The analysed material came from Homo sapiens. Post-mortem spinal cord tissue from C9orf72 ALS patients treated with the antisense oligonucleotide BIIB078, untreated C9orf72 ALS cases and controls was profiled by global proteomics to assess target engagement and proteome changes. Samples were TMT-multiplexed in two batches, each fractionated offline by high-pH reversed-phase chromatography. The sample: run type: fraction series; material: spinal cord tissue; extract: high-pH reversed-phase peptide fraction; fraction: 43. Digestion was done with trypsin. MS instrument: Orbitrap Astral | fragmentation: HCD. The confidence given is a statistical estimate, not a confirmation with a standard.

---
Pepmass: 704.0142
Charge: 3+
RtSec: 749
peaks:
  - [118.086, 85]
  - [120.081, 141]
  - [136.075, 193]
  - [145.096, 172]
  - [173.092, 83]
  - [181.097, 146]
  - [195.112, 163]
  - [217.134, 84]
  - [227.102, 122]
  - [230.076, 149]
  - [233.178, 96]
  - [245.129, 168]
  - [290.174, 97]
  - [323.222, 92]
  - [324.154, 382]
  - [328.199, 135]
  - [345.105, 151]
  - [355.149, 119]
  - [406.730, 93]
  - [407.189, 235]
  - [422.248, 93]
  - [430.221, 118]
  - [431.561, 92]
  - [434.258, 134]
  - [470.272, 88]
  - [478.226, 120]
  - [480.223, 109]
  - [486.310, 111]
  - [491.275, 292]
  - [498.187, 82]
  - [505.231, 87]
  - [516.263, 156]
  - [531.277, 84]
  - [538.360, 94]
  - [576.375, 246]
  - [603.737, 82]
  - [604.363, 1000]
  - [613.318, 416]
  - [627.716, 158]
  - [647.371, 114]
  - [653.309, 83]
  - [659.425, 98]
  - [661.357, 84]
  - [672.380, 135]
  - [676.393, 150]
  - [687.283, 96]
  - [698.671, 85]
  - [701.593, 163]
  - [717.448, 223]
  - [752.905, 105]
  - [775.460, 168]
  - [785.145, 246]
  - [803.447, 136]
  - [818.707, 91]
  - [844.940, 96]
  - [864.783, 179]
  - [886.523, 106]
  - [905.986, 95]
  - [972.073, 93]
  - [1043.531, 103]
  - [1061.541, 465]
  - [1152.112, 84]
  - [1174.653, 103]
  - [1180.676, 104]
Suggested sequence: [TMTpro]-EGILNDDIYC[Carbamidomethyl]PPETAV [99%]
Modified residues: a TMTpro tag on the N-terminus and carbamidomethylation on C10
Theoretical neutral mass: 2109.0261 Da
Matched intensity: 40%
Bonds covered: 9 of 15
Source protein: Moesin (MSN, P26038)
Residues: 108-123
Neutral mass: 2109.021 Da
Peak labels: 118.086 -> y1, 290.174 -> y3, 516.263 -> y5, 613.318 -> y6, 434.258 -> b1, 491.275 -> b2, 604.363 -> b3, 717.448 -> b4, 1061.541 -> b7, 1043.531 -> b7-H2O, 576.375 -> a3, 324.154 -> internal PPE, 345.105 -> internal NDD, 136.075 -> imm Y